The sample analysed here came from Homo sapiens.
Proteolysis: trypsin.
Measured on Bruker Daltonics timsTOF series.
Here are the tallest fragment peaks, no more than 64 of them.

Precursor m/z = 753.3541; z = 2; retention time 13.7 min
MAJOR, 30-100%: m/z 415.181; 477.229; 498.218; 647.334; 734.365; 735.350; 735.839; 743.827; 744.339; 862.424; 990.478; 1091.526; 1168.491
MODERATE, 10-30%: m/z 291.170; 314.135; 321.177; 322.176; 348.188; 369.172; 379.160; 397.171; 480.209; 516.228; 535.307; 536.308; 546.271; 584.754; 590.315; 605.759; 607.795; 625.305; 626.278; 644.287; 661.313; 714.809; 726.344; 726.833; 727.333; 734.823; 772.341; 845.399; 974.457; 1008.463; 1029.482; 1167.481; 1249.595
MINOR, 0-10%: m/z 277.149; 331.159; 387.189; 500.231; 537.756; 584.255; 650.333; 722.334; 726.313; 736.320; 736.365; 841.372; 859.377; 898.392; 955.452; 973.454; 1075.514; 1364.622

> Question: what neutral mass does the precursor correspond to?
The expression (m/z − 1.00728) × 2 evaluates to 1504.694 Da.

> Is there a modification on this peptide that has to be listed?
Yes; acetylation on the N-terminus.

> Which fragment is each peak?
348.188	y3
477.229	y4
590.315	y5
647.334	y6
734.365	y7
862.424	y8
990.478	y9
1091.526	y10
546.271	y10++
1249.595	y12
625.305	y12++
1364.622	y13
314.135	b3
415.181	b4
516.228	b5
644.287	b6
772.341	b7
859.377	b8
1029.482	b10
331.159	y3-NH3
845.399	y8-NH3
973.454	y9-NH3
537.756	y10-NH3++
397.171	b4-H2O
498.218	b5-H2O
626.278	b6-H2O
841.372	b8-H2O
898.392	b9-H2O
387.189	a4
744.339	p-H2O++

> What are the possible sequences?
(+42.01)-VDGTTQQSGIENSK [0.85] or other [0.15]